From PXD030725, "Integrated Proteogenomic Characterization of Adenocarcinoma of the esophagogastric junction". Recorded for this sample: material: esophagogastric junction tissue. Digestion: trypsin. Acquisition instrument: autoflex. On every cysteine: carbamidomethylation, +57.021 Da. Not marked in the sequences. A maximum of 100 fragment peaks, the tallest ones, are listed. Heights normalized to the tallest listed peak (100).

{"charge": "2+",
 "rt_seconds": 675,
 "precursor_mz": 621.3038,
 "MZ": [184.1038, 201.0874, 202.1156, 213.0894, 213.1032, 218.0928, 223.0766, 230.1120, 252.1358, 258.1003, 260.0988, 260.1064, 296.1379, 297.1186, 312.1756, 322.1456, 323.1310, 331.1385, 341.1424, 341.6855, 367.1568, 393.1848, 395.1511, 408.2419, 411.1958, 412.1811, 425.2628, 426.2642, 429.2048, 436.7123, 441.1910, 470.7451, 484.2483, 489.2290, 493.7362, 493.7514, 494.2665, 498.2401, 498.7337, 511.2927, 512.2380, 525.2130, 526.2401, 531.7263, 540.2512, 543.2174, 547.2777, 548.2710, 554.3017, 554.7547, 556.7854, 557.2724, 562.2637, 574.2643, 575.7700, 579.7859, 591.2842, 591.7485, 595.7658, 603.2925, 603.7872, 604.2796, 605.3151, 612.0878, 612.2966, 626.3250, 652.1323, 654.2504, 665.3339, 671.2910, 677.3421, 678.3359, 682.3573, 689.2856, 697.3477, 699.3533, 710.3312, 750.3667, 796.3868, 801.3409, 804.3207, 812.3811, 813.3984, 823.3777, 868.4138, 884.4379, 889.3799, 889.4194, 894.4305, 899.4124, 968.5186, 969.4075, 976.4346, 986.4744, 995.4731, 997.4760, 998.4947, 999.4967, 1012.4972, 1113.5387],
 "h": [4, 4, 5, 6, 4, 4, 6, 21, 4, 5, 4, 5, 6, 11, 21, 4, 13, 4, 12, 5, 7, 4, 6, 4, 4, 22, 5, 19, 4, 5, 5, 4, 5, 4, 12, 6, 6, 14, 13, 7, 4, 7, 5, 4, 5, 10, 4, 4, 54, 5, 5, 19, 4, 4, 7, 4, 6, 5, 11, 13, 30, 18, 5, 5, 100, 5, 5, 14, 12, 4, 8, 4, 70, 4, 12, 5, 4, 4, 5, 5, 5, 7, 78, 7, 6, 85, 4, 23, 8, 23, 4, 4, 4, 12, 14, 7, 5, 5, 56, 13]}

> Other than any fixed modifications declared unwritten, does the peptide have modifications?
No modifications to list.

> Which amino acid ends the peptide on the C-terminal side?
Arginine (R)

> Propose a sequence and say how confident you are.
#1 QTQAMQELHR, very high, 99%

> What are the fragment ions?
202.12 a2
213.09 b2-NH3
230.11 b2
260.11 MQ internal
312.18 y2
331.14 QAM internal
341.14 b3-NH3
341.69 y5++
411.20 b4-H2O
412.18 b4-NH3
425.26 y3
429.20 b4
498.24 y8-NH3++
543.22 b5-NH3
548.27 y9-H2O++
554.30 y4
557.27 y9++
612.30 parent-H2O++
665.33 y5-NH3
682.36 y5
813.40 y6
884.44 y7
995.47 y8-NH3
1012.50 y8
1113.54 y9

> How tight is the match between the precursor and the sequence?
From the calculated m/z, 621.3064, an error of -4.2 ppm follows.

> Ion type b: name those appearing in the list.
b2 and b4.